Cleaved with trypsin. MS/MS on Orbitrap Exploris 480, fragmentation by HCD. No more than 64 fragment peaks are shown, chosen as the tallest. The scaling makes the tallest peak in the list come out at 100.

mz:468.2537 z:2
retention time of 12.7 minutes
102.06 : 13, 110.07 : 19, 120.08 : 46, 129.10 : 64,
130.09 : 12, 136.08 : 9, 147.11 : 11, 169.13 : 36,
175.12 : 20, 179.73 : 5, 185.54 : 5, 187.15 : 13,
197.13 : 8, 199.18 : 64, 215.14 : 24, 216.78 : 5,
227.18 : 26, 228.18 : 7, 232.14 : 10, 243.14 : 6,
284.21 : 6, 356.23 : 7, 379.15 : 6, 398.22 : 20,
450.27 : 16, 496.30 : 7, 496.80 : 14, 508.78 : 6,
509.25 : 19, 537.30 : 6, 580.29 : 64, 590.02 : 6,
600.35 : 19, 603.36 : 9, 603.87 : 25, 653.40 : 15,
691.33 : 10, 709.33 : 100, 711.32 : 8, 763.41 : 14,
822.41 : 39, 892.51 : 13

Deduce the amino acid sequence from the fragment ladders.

The precursor at m/z 468.2537 with charge 2+ has a neutral mass of 934.493 Da.

The y series is read from the C-terminus and starts from water plus a proton (19.018):
y1 175.12: +156.10 = R
y2 232.14: +57.02 = G
y ion 509.25: +277.11 = perhaps N + Y (order unknown)
y ion 580.29: +71.04 = A
y ion 709.33: +129.04 = E
y ion 822.41: +113.08 = L/I
Gap between the last y ion and the whole peptide (MH+): 113.09 = L/I

b ladder (N-terminus first), start = proton (1.007):
b2 227.18: +226.17 = tentatively L/I + L/I
b3 356.23: +129.05 = E

These singly charged ions give only part of the sequence: LLEA[277.11 Da]GR. L = Leu or Ile.

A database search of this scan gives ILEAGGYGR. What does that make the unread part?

GGY weighs 277.106, for the gap of 277.11.
Total: 934.487 Da calculated, 934.493 Da from the precursor.

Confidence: confident
Interpreted peaks:
ion	m/z
y7+	709.33
y6+	580.29
a2+	199.18
y8+	822.41
b2+	227.18
internal LE-CO	215.14
y1+	175.12
y5+	509.25
Imm-E	102.06
y2+	232.14
y7-H2O+	691.33
Imm-Y	136.08
b3+	356.23
internal LE	243.14